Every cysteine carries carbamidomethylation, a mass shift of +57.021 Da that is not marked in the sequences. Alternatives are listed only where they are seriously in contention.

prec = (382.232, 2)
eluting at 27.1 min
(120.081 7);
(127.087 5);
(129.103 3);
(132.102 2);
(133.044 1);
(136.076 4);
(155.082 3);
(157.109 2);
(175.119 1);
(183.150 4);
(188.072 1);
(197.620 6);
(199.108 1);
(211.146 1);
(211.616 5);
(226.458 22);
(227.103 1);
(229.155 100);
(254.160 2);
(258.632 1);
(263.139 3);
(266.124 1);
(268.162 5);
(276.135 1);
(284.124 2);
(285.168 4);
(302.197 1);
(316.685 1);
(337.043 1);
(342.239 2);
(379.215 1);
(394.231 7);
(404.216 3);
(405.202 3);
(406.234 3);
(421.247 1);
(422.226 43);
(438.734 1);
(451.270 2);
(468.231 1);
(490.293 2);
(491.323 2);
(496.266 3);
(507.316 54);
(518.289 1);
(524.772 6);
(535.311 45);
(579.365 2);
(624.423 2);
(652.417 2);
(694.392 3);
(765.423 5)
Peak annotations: 132.102 y1 +L | 229.155 y2 +P | 342.239 y3 +L | 422.226 b4 | 211.616 b4^2+ | 535.311 b5 +L | 268.162 b5^2+ | 316.685 b6^2+ +P | 211.146 y2-H2O | 404.216 b4-H2O | 405.202 b4-NH3 | 518.289 b5-NH3 | 394.231 a4 | 507.316 a5
Ranking:
- ARHGLPL (confidence 0.70)
- another sequence or form (confidence 0.30)

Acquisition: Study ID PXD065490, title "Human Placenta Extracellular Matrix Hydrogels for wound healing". Species sampled: Homo sapiens. Recorded for this sample: material: decellularized placental extracellular matrix. Digest: trypsin. Analysis was carried out on Orbitrap Exploris 480.